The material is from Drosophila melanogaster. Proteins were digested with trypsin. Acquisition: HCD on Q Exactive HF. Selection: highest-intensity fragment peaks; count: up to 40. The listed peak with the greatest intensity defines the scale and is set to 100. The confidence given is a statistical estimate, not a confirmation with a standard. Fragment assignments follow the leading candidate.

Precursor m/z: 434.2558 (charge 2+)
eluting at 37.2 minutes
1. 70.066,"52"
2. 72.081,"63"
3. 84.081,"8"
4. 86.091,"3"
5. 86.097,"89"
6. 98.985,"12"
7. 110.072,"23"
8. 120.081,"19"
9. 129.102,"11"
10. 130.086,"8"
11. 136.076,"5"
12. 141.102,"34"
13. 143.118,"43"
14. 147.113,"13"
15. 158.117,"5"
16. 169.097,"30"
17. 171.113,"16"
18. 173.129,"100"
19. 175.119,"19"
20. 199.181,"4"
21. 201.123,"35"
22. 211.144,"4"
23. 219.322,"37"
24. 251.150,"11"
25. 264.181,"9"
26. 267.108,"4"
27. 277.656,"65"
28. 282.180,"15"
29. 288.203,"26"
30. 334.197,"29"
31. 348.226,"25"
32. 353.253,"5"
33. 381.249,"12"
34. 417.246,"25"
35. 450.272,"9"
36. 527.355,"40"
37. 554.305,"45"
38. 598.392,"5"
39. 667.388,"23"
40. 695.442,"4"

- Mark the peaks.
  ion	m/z
y1	175.119
y2	288.203
y3	417.246
y4	554.305
y4++	277.656
y5	667.388
y5++	334.197
b2	201.123
a2	173.129
LH internal	251.150
HE internal	267.108
imm(L/I)	86.097
imm(H)	110.072

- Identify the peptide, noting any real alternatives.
  SLLHELR
Reliability: strong
Next best: none close

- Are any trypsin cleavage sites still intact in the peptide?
  Count: 0.

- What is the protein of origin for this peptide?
  Protein FMC1 homolog (CG34117-RA, Q0IGZ9), residues 15 to 21 (shared; other genes: 1).

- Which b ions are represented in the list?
  b2.